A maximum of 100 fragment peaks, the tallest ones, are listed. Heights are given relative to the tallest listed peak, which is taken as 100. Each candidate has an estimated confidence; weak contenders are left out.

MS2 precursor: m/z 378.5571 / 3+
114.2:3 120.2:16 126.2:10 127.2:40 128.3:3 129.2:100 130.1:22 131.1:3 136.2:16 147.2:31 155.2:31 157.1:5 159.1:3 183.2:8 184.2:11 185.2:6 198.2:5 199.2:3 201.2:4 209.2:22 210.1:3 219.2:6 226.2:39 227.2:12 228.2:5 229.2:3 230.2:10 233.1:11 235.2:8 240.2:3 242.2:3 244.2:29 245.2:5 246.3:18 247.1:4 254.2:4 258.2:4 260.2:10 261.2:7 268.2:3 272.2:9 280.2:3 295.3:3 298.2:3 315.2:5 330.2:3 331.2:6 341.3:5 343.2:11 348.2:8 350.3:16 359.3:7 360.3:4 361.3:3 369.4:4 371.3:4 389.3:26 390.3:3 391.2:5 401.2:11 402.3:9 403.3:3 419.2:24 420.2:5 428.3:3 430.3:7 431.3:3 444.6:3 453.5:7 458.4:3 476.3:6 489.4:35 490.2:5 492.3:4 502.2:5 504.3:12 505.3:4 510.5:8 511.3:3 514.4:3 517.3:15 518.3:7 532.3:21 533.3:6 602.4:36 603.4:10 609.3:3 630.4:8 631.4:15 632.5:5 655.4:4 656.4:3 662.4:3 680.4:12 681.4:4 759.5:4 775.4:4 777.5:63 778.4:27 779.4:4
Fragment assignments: 147.2 is y1 +K | 246.3 is y2 +V | 359.3 is y3 +I | 430.3 is y4 +A | 517.3 is y5 +S | 680.4 is y6 +Y | 777.5 is y7 +P | 389.3 is y7(2+) | 775.4 is b7 | 129.2 is y1-18 | 201.2 is a2 | 136.2 is Y immonium | 518.3 is y5 M+1 | 681.4 is y6 M+1 | 778.4 is y7 M+1
Rank 1: IDKPYSAIVK
Confidence: very high
Modifications: none; Intensity explained: 32%; Protein match: Peptidase S1 and S6 chymotrypsin/Hap (Ccel_1890, B8I395); Protein's organism: Ruminiclostridium cellulolyticum; Order taken from the database: I1-K3

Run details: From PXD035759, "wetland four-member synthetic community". The digestion used trypsin. Acquisition: HCD on LTQ Orbitrap Elite. Fragment masses are of low resolution, good to about 0.5 m/z.